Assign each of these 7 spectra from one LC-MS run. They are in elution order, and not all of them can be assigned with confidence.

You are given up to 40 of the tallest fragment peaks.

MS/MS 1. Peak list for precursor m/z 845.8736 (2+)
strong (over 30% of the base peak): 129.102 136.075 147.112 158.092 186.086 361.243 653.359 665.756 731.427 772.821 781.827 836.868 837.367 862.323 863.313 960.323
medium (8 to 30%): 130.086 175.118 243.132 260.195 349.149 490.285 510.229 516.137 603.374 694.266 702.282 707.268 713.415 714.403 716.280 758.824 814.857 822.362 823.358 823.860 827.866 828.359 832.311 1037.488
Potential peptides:
1. NAYEESLDQLETLK with a calcium ion in place of two protons (+37.947 Da) (unlocalised)	fairly confident, 90%
Explained peaks:
837.367 parent-NH3++
836.868 parent-H2O++
731.427 y6
960.323 b8
136.075 Imm-Y
147.112 y1
129.102 y1-H2O
158.092 a2
186.086 b2
361.243 y3
714.403 y6-NH3
130.086 y1-NH3
349.149 b3
694.266 b6
713.415 y6-H2O
490.285 y4
243.132 internal-LE
603.374 y5
260.195 y2

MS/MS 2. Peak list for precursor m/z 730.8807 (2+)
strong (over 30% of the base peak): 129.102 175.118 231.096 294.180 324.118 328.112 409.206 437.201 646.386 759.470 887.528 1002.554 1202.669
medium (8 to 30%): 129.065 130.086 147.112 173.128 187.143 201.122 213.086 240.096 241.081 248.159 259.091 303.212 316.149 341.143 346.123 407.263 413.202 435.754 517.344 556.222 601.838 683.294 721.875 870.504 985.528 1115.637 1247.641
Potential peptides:
1. EESLDQLETLKR	confident, 99%
Modified residues: none
Monoisotopic mass: 1459.7518 Da
Explained peaks:
1002.554 y8
759.470 y6
646.386 y5
887.528 y7
1202.669 y10
328.112 b3-H2O
175.118 y1
231.096 a2
517.344 y4
259.091 b2
601.838 y10++
201.122 internal-SL
721.875 parent-H2O++
173.128 internal-SL-CO
241.081 b2-H2O
1115.637 y9
346.123 b3
870.504 y7-NH3
316.149 internal-SLD
435.754 y7-NH3++
985.528 y8-NH3
303.212 y2
556.222 b5-H2O

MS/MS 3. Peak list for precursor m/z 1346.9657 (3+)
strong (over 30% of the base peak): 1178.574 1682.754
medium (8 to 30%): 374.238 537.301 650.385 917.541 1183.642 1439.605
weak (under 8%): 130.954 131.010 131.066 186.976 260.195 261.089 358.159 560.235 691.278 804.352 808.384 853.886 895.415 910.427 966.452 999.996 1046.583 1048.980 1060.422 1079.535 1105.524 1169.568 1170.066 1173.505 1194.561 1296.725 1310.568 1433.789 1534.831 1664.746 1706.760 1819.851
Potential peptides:
1. DDQVFSM[Oxidation]NPPKYDKIEDMAMMTHLHEPAVLYNLK via the M+2 peak	tentative, 55%
2. DDQVFSMNP[Oxidation]PKYDKIEDMAMMTHLHEPAVLYNLK via the M+2 peak	doubtful, 10%
3. DDQVFSMNPP[Oxidation]KYDKIEDMAMMTHLHEPAVLYNLK via the M+2 peak	doubtful, 10%
4. DDQVFSM[Oxidation]N[Deamidated]PPKYDKIEDMAMMTHLHEPAVLYNLK via the M+1 peak	doubtful, 5%
5. something unlisted	doubtful, 20%
Explained peaks (top candidate):
1178.574 y20++
917.541 y8
1183.642 y10
537.301 y4
374.238 y3
650.385 y5
1170.066 y20-NH3++
1046.583 y9
1433.789 y12
1534.831 y13
358.159 internal-IED
1169.568 y20-H2O++
999.996 y17++
1296.725 y11
260.195 y2

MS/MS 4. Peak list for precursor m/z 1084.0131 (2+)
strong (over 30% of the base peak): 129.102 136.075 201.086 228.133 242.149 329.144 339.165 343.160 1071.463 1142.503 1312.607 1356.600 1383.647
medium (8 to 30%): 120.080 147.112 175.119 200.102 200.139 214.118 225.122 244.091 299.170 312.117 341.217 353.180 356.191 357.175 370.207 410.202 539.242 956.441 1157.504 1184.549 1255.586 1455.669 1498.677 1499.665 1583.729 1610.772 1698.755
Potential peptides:
1. NDLQLQVQAEADGLAD[Dehydrated]AEER	doubtful, 15%
2. NDLQLQVQAEAD[Dehydrated]GLADAEER	doubtful, 15%
3. something unlisted	leaning, 70%
Explained peaks (top candidate):
343.160 b3
1356.600 y13
175.119 y1
1455.669 y14
1583.729 y15
1157.504 y11

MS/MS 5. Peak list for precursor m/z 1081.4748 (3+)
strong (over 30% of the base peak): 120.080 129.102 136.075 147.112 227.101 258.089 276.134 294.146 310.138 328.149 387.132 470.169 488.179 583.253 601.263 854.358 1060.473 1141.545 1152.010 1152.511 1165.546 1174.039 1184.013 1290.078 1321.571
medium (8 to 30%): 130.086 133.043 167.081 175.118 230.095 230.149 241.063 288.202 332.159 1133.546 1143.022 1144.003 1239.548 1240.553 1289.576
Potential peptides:
1. C[Carbamidomethyl]PETLFQPSFIGMESAGIHETTYNSIM[Oxidation]K, carrying a potassium ion in place of a proton (+37.956 Da) at an undetermined site	tentative, 40%
2. something unlisted	tentative, 60%
Explained peaks:
387.132 b3
294.146 y2
1184.013 y21++
129.102 y1-H2O
147.112 y1
1290.078 y23-CH4SO++ M+1
488.179 b4
120.080 Imm-F
470.169 b4-H2O
258.089 b2
310.138 internal-PET-H2O
227.101 internal-PE
1060.473 b9
276.134 y2-H2O
583.253 b5-H2O
136.075 Imm-Y
328.149 internal-PET
1321.571 y23++
601.263 b5
1289.576 y23-CH4SO++
133.043 a1
230.149 y2-CH4SO
130.086 y1-NH3
332.159 internal-PSF
230.095 a2

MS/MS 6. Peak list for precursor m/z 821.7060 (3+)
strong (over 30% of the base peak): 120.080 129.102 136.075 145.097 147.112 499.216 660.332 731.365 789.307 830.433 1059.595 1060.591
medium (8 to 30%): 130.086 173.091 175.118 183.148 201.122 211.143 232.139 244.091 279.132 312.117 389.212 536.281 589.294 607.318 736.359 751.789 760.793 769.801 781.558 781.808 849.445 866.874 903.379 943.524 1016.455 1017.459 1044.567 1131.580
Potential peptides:
1. TASEMVLADDNFSTIVAAVEEGR and a potassium ion in place of a proton (+37.956 Da), position not fixed by the fragments	tentative, 40%
2. something unlisted	tentative, 60%
Explained peaks:
120.080 Imm-F
731.365 y7
830.433 y8
660.332 y6
145.097 a2
173.091 b2
175.118 y1
1044.567 y10
232.139 y2
589.294 y5
943.524 y9

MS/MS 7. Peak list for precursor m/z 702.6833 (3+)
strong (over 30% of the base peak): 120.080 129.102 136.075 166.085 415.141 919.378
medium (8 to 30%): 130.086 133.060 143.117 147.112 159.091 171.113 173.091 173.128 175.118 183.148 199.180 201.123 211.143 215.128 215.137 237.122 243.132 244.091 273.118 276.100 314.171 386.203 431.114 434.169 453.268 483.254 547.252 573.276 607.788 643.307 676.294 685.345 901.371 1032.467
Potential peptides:
1. M[Oxidation]QGTLEDQIISANPLLEAF	fairly confident, 90%
Modified residues: oxidation on M1
Monoisotopic mass: 2105.0351 Da
Explained peaks:
120.080 Imm-F
166.085 y1
919.378 b8
237.122 y2
676.294 b6
1032.467 b9
215.137 internal-TL
201.123 internal-IS
244.091 internal-DQ
211.143 internal-PL
243.132 internal-LE
183.148 internal-PL-CO
173.128 internal-IS-CO
273.118 internal-SAN
453.268 internal-PLLE
434.169 b4
276.100 b2
314.171 internal-LEA
901.371 b8-H2O
386.203 internal-ISAN
483.254 b5-CH4SO
547.252 b5

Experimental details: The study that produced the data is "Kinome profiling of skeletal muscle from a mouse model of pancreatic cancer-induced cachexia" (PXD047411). In terms of species, the sample is from Mus musculus. Sample conditions: strain: C57BL/6J; material: quadriceps muscle; extract: multiplexed kinase inhibitor bead enrichment. The proteins had been digested by trypsin. MS2 spectra: HCD, acquired on Q Exactive HF.